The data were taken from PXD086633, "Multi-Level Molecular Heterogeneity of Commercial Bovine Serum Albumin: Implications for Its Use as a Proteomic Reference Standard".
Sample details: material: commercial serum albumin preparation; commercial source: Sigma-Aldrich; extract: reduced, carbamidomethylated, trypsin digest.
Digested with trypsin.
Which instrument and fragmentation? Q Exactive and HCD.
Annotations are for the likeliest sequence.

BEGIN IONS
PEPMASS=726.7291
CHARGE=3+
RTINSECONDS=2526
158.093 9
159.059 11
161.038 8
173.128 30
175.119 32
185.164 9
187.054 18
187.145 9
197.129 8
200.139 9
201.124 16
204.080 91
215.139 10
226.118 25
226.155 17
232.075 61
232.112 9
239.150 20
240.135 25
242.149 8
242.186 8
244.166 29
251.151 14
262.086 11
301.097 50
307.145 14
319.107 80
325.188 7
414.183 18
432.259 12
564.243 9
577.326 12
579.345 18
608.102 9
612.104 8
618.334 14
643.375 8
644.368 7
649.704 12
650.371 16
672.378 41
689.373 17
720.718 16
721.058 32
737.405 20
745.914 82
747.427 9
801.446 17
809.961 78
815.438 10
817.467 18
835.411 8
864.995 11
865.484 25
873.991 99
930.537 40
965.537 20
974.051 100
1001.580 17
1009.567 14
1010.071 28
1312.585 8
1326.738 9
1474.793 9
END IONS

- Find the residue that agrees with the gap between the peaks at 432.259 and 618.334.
  The interval measures 186.075 and matches tryptophan (W), residue mass 186.079.

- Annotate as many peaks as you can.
  158.093: y_1-NH3
173.128: internal SI-CO
175.119: y_1
200.139: internal KA
201.124: internal SI
204.080: a_2
232.075: b_2
242.149: internal IQ
242.186: internal LK
301.097: b_3-H2O
319.107: b_3
414.183: b_4-H2O
432.259: y_4
579.345: y_10 2+
618.334: y_5
649.704: y_17 3+
672.378: y_12 2+
689.373: y_6
720.718: parent-H2O 3+
721.058: parent-H2O 3+ 13C
737.405: y_13-NH3 2+
745.914: y_13 2+
801.446: y_14-NH3 2+
809.961: y_14 2+
817.467: y_7
835.411: b_7
864.995: y_15-H2O 2+
865.484: y_15-NH3 2+
873.991: y_15 2+
965.537: y_17-NH3 2+
974.051: y_17 2+
1001.580: y_9
1009.567: y_18 2+
1010.071: y_18 2+ 13C
1326.738: y_12-NH3

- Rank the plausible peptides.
  C(+57.02)ASIQKFGERALKAWSVAR (confident, 99%)